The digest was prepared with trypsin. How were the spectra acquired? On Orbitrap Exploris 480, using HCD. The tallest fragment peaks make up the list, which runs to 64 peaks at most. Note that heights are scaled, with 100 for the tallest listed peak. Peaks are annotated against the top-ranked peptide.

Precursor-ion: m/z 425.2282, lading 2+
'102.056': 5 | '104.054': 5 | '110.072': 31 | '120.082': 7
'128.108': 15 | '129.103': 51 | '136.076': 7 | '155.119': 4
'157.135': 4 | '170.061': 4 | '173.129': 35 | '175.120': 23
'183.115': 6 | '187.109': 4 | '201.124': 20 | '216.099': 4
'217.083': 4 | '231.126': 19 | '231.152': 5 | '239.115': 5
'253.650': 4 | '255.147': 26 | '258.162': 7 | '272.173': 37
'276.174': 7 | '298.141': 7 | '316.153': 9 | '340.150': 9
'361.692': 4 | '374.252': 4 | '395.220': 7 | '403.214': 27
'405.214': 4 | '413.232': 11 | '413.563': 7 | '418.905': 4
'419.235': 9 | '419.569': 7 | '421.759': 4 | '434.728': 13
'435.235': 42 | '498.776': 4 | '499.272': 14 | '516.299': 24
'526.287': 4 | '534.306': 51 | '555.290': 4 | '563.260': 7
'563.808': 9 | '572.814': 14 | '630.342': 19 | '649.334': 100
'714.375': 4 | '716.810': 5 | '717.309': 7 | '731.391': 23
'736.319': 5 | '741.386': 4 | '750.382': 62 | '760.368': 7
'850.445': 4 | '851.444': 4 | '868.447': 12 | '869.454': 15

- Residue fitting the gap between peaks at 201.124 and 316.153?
  They sit 115.029 apart, and that matches aspartate (D) (residue mass 115.027).

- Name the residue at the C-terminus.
  Arginine, symbol R.

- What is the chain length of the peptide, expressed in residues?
  The peptide is 7 residues long.

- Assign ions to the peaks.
  y1 +R 175.120, y2 +P 272.173, y3 +Y 435.235, y4 +V 534.306, y5 +D 649.334, y6 +T 750.382, b2 +VT 201.124, b3 +D 316.153, y2-17 255.147, b2-18 183.115, b3-18 298.141, a2 173.129, internal-TD 217.083, imm. Y 136.076

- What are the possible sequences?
  VTDVYPR
Conf.: 99%
Likely also present: KFKHTNIMPR, charge 3, m/z 424.57; its peaks: b2 276.174, y3 403.214, y4 516.299, y5 630.342, y6 731.391, y7 868.447